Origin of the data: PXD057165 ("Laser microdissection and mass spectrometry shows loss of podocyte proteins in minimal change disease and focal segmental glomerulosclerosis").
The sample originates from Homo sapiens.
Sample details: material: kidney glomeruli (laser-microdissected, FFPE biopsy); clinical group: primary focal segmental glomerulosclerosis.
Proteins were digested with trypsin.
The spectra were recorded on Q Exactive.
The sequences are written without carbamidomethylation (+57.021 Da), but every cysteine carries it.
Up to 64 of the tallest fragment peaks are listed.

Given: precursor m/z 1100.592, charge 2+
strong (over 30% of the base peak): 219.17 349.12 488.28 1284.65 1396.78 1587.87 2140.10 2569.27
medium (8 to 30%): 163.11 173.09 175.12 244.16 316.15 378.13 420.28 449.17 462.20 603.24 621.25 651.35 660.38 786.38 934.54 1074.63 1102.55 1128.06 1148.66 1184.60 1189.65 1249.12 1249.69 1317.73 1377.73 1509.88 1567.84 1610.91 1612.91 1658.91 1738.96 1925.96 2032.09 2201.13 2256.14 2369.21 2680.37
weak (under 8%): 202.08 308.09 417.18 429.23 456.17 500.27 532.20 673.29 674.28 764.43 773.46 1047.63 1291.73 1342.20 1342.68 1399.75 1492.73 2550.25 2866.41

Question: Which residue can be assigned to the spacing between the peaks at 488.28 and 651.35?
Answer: The peaks are 163.07 apart, matching tyrosine (Y) with residue mass 163.06.

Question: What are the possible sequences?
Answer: SNM[Oxidation]IQTIFTTIGLLYPFPK
Conf.: very high, 99%

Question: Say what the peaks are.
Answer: 202.08 -> b2, 244.16 -> y2, 349.12 -> b3, 462.20 -> b4, 488.28 -> y4, 651.35 -> y5, 673.29 -> b6-H2O, 674.28 -> b6-NH3, 764.43 -> y6, 786.38 -> b7-H2O, 934.54 -> y8, 1047.63 -> y9, 1148.66 -> y10, 1396.78 -> y12, 1509.88 -> y13, 1610.91 -> y14, 1738.96 -> y15